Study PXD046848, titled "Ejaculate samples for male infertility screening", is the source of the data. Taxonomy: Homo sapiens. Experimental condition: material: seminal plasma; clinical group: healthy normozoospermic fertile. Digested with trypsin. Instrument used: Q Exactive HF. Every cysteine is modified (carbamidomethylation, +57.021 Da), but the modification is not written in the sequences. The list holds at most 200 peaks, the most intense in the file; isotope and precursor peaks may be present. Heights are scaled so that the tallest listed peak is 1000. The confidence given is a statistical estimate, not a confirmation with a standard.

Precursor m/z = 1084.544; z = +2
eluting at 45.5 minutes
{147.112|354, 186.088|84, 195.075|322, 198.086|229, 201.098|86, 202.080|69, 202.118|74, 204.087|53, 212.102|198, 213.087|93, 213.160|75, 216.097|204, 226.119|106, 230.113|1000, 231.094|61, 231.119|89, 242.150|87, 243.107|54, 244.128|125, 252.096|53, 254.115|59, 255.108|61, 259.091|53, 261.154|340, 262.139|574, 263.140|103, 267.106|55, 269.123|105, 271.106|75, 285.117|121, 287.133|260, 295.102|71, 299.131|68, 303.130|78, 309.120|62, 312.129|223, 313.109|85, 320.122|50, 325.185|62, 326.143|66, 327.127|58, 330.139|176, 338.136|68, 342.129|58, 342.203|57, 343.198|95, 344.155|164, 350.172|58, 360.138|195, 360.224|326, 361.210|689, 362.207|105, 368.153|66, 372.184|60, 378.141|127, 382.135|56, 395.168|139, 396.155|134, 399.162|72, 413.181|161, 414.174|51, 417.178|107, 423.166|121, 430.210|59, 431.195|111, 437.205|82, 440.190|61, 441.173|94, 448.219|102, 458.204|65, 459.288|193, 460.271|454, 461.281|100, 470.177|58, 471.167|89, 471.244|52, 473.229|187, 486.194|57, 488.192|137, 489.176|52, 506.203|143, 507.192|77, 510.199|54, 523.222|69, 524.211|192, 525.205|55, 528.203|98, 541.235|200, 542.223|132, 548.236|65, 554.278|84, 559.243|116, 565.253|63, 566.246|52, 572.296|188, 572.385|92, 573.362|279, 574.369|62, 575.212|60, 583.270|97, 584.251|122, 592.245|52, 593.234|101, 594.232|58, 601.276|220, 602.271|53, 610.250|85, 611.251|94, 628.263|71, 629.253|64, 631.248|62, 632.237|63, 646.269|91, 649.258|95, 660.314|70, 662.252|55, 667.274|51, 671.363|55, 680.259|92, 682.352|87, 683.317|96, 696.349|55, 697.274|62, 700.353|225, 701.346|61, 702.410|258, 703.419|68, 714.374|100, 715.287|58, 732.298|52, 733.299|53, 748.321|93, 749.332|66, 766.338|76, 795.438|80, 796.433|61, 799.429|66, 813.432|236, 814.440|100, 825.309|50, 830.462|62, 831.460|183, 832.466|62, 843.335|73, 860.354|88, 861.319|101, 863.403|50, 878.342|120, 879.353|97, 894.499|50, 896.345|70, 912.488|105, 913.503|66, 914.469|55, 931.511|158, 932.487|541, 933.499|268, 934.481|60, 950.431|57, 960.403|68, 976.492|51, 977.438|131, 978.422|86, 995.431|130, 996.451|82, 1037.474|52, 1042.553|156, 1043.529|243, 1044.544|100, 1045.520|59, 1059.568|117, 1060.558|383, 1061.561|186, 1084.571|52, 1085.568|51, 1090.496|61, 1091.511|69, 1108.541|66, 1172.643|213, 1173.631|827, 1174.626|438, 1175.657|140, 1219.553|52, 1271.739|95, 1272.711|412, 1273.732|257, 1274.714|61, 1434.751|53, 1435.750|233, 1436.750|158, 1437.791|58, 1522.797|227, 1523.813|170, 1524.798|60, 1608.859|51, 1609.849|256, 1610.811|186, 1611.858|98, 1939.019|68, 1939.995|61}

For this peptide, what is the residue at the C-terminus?
Lysine, K.

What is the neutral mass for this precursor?
2167.073 Da. Working: subtract the proton mass 1.00728 from the m/z, then multiply by 2.

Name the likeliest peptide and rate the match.
TQGGSQSSYVLQTEELVVN[Deamidated]K, probability 0.95

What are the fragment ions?
230.11	b2
1173.63	y10
361.21	y3
262.14	y2
932.49	y8
460.27	y4
1174.63	y10 iso1
1272.71	y11
1060.56	y9
147.11	y1
573.36	y5
287.13	b3
702.41	y6
1609.85	y14
1043.53	y9-NH3
813.43	y7-H2O
1435.75	y12
198.09	SQ-H2O internal
1522.80	y13
216.10	SQ internal
541.24	b6-H2O
212.10	b2-H2O
360.14	TEE internal
1061.56	y9 iso1
831.46	y7
330.14	QGGS internal
1523.81	y13 iso1
344.16	b4
413.18	b5-H2O
1436.75	y12 iso1
1042.55	y9-H2O
542.22	b6-NH3
977.44	b10-H2O
995.43	b10
244.13	y2-H2O
285.12	SQS-H2O internal
559.24	b6
431.20	b5
269.12	b3-H2O
263.14	YV internal
814.44	y7-H2O iso1
343.20	y3-H2O
213.09	b2-NH3
646.27	b7
231.12	b2 iso1
242.15	LQ internal
978.42	b10-NH3
186.09	QG internal
437.21	SSYV internal
303.13	SQS internal
213.16	VL internal
202.12	a2
628.26	b7-H2O
202.08	GGS internal
1091.51	b11-NH3
703.42	y6 iso1
338.14	SSY internal
1108.54	b11
326.14	b4-H2O
629.25	b7-NH3
832.47	y7 iso1
574.37	y5 iso1
1090.50	b11-H2O
342.13	TEE-H2O internal
327.13	b4-NH3
350.17	SYV internal
715.29	b8-H2O
342.20	ELV internal
914.47	y8-H2O
243.11	QGG internal
733.30	b8
259.09	EE internal
1219.55	b12-NH3
471.24	EELV internal
320.12	SSY-H2O internal

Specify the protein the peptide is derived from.
Semenogelin-2 (SEMG2, Q02383), residues 186 to 205.

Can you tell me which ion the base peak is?
That's b2 at m/z 230.113, in other words the first 2 residues (TQ), charge 1+.

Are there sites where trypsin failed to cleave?
Zero.

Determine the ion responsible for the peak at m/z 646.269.
m/z: 646.269 | Ion: b7 | Description: the first 7 residues (TQGGSQS), charge 1+